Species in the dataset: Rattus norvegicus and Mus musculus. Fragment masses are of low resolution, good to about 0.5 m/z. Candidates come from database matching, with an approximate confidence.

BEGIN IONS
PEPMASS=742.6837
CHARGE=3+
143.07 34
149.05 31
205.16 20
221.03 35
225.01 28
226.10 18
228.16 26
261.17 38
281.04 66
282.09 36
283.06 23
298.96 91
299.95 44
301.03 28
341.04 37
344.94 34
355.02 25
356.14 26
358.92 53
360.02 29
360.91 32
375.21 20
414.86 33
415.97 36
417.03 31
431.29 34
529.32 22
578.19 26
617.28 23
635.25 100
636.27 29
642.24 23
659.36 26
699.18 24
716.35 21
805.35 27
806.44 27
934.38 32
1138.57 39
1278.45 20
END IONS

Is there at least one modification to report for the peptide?
Yep: oxidation on M4, oxidation on M12 and oxidation on M14.

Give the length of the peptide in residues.
It has 23 residues.

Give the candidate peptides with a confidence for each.
GIGM[Oxidation]GNLGPAGM[Oxidation]GM[Oxidation]EGIGFGINK (0.99)

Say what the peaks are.
635.25 y6+; 1138.57 y11+; 261.17 y2+; 431.29 y4+; 143.07 a2+; 934.38 y9+; 636.27 y6+ isotope; 805.35 y8+; 578.19 y5+; 659.36 b7+; 356.14 y3-H2O+; 228.16 b3+; 699.18 b8-NH3+; 642.24 b7-NH3+; 617.28 y6-H2O+; 716.35 b8+; 375.21 b4+

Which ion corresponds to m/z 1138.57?
The peak at m/z 1138.57 comes from y11+, that is, the last 11 residues (GMEGIGFGINK), charge 1+.

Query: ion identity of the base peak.
The signal at m/z 635.25 corresponds to y6+, namely the last 6 residues (GFGINK), charge 1+.

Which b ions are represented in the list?
b3, b4, b7 and b8.